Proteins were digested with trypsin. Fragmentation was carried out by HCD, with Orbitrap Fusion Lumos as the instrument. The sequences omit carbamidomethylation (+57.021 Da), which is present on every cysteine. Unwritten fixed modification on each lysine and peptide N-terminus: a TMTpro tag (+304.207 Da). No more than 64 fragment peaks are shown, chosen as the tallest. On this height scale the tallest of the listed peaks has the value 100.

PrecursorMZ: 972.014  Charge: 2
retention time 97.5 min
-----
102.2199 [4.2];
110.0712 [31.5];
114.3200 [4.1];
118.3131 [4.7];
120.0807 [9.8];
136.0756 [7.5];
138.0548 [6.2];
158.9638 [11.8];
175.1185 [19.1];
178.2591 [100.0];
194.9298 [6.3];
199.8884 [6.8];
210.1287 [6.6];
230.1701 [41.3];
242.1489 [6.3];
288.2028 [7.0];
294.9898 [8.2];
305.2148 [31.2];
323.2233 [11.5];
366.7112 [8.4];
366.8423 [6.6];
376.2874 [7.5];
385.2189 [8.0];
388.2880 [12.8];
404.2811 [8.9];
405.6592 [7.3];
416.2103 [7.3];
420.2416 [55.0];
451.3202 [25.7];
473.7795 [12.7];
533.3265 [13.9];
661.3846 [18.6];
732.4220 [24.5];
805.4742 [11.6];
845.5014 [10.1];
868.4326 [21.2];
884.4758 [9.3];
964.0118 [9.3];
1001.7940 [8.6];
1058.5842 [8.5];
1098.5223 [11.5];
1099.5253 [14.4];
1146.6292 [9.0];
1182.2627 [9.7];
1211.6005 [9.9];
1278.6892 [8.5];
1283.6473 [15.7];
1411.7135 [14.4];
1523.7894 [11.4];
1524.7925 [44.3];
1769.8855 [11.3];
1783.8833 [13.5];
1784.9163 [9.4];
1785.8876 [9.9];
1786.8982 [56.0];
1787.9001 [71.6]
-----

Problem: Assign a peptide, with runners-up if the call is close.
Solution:
  DLQALTEAMYTNLR (firm)

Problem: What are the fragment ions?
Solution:
136.08 → Imm-Y
175.12 → y1
288.20 → y2
305.21 → tag ion
385.22 → y3-NH3
420.24 → b1
533.33 → b2
661.38 → b3
732.42 → b4
845.50 → b5
868.43 → y7
1098.52 → y9
1099.53 → y9 isotope
1146.63 → b8
1211.60 → y10
1523.79 → y13